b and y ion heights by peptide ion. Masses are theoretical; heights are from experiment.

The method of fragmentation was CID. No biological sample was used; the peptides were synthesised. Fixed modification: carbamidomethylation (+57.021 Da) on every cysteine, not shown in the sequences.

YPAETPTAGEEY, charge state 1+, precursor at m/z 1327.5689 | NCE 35
461.203 (2.00) [b4]
562.251 (7.00) [b5]
568.225 (4.00) [y5]
669.273 (2.00) [y6]
760.351 (6.00) [b7]
766.325 (100.00) [y7]
831.388 (20.00) [b8]
867.373 (26.00) [y8]
888.410 (6.00) [b9]
996.416 (3.00) [y9]
1017.452 (29.00) [b10]
1067.453 (3.00) [y10]
1146.495 (42.99) [b11]
1164.505 (14.00) [y11]

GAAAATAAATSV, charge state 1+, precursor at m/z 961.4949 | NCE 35
342.177 (2.56) [b5]
443.225 (2.56) [b6]
514.262 (15.38) [b7]
519.277 (2.56) [y6]
585.299 (35.89) [b8]
620.325 (10.25) [y7]
656.336 (61.52) [b9]
691.362 (2.56) [y8]
757.384 (100.00) [b10]
833.436 (5.13) [y10]
844.416 (87.16) [b11]
904.473 (2.56) [y11]

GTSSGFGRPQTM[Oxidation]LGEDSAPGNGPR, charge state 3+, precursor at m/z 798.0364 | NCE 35
272.172 (2.00) [y2]
299.159 (3.00) [y6^2]
329.193 (2.00) [y3]
443.236 (1.00) [y4]
500.258 (4.00) [y5]
537.230 (2.00) [b6]
538.760 (1.00) [b11^2]
585.281 (3.00) [y12^2]
594.252 (2.00) [b7]
597.310 (100.00) [y6]
612.277 (7.00) [b12^2]
658.799 (3.00) [y13^2]
668.347 (26.00) [y7]
697.330 (10.00) [b14^2]
709.322 (4.00) [y14^2]
750.353 (14.00) [b8]
755.379 (18.01) [y8]
761.851 (28.00) [b15^2]
773.352 (2.00) [y15^2]
819.365 (6.00) [b16^2]
821.878 (18.99) [y16^2]
847.406 (1.00) [b9]
862.881 (20.00) [b17^2]
870.406 (18.99) [y9]
898.399 (75.98) [b18^2]
899.929 (42.99) [y17^2]
928.439 (29.00) [y18^2]
946.926 (2.00) [b19^2]
975.464 (5.00) [b10]
999.449 (8.00) [y10]
1001.974 (11.00) [y19^2]
1030.484 (17.00) [y20^2]
1032.458 (7.00) [b21^2]
1056.470 (15.00) [y11]
1074.000 (1.00) [y21^2]
1076.512 (2.00) [b11]
1109.495 (1.00) [b23^2]
1117.516 (5.00) [y22^2]
1169.555 (3.00) [y12]
1223.547 (3.00) [b12]

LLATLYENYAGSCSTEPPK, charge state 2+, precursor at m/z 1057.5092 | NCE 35
341.218 (60.01) [y3]
399.260 (3.00) [b4]
470.261 (6.00) [y4]
481.716 (2.00) [y9^2]
512.344 (9.00) [b5]
517.235 (2.00) [y10^2]
571.309 (3.00) [y5]
598.766 (2.00) [y11^2]
658.341 (16.00) [y6]
675.408 (6.00) [b6]
720.309 (1.00) [y13^2]
801.841 (1.00) [y14^2]
804.450 (12.00) [b7]
818.371 (22.00) [y7]
858.383 (3.00) [y15^2]
905.403 (32.01) [y8]
908.907 (6.00) [y16^2]
918.493 (10.00) [b8]
944.425 (27.00) [y17^2]
962.425 (100.00) [y9]
1033.462 (77.00) [y10]
1081.556 (14.00) [b9]
1152.594 (24.00) [b10]
1196.525 (31.01) [y11]
1209.615 (9.00) [b11]
1296.647 (8.00) [b12]
1310.568 (45.00) [y12]
1439.611 (41.99) [y13]
1456.678 (6.00) [b13]
1543.710 (2.00) [b14]
1602.674 (37.99) [y14]
1644.757 (4.00) [b15]
1715.758 (6.00) [y15]
1773.800 (77.00) [b16]

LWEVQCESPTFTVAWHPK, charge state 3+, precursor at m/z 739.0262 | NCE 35
244.166 (1.00) [y2]
300.171 (14.00) [b2]
381.224 (2.00) [y3]
429.213 (9.00) [b3]
528.282 (6.00) [b4]
567.304 (3.00) [y4]
592.317 (4.00) [y10^2]
635.833 (4.00) [y11^2]
638.341 (8.00) [y5]
656.340 (4.00) [b5]
700.354 (7.00) [y12^2]
780.369 (29.00) [y13^2]
816.371 (2.00) [b6]
838.457 (3.00) [y7]
844.398 (32.01) [y14^2]
893.933 (43.99) [y15^2]
945.413 (2.00) [b7]
958.454 (100.00) [y16^2]
986.457 (3.00) [b16^2]
1032.446 (2.00) [b8]
1051.494 (3.00) [y17^2]
1183.626 (2.00) [y10]
1270.658 (1.00) [y11]

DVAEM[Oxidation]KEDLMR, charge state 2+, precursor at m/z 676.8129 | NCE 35
215.103 (10.00) [b2]
286.140 (5.00) [b3]
415.182 (10.00) [b4]
419.243 (45.00) [y3]
469.725 (25.00) [y7^2]
534.270 (39.99) [y4]
562.218 (10.00) [b5]
569.765 (100.00) [y9^2]
619.299 (89.99) [y10^2]
663.313 (35.01) [y5]
791.408 (30.00) [y6]
819.355 (10.00) [b7]
934.382 (30.00) [b8]
938.443 (25.00) [y7]
1067.486 (15.00) [y8]
1138.523 (15.00) [y9]
1178.507 (10.00) [b10]

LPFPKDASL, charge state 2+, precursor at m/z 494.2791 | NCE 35
211.144 (11.00) [b2]
219.134 (3.00) [y2]
315.676 (2.00) [y6^2]
358.213 (15.00) [b3]
389.211 (34.01) [y7^2]
428.732 (11.00) [b8^2]
437.737 (100.00) [y8^2]
533.293 (3.00) [y5]
630.346 (66.99) [y6]
698.387 (2.00) [b6]
769.424 (4.00) [b7]
777.414 (32.01) [y7]
856.456 (8.00) [b8]
874.467 (8.00) [y8]

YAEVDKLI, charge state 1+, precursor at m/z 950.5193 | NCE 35
364.150 (5.00) [b3]
373.281 (2.00) [y3]
463.219 (7.00) [b4]
488.308 (3.00) [y4]
578.246 (15.00) [b5]
587.376 (3.00) [y5]
706.341 (24.00) [b6]
716.419 (2.00) [y6]
819.425 (100.00) [b7]

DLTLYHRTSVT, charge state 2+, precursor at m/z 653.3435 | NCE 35
219.134 (1.35) [y2]
229.118 (6.76) [b2]
330.166 (20.28) [b3]
350.690 (4.05) [y6^2]
407.214 (2.70) [y4]
432.222 (10.81) [y7^2]
443.250 (8.11) [b4]
450.240 (2.70) [b7^2]
488.764 (18.92) [y8^2]
500.764 (12.16) [b8^2]
539.288 (58.11) [y9^2]
544.280 (60.79) [b9^2]
563.315 (45.95) [y5]
593.814 (74.32) [b10^2]
595.830 (44.60) [y10^2]
606.313 (9.46) [b5]
700.374 (93.26) [y6]
743.372 (21.62) [b6]
863.437 (100.00) [y7]
899.473 (14.87) [b7]
976.521 (22.97) [y8]
1000.521 (4.05) [b8]
1077.569 (12.16) [y9]
1087.553 (4.05) [b9]
1186.621 (1.35) [b10]

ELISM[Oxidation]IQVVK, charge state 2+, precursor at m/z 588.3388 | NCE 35
243.134 (14.00) [b2]
246.181 (18.01) [y2]
345.250 (28.00) [y3]
356.218 (7.00) [b3]
410.733 (17.00) [y7^2]
443.250 (1.00) [b4]
467.276 (41.99) [y8^2]
473.308 (34.01) [y4]
523.818 (1.00) [y9^2]
703.370 (6.00) [b6]
733.428 (16.00) [y6]
820.460 (100.00) [y7]
831.428 (8.00) [b7]
930.496 (7.00) [b8]
933.544 (25.00) [y8]
1029.565 (13.00) [b9]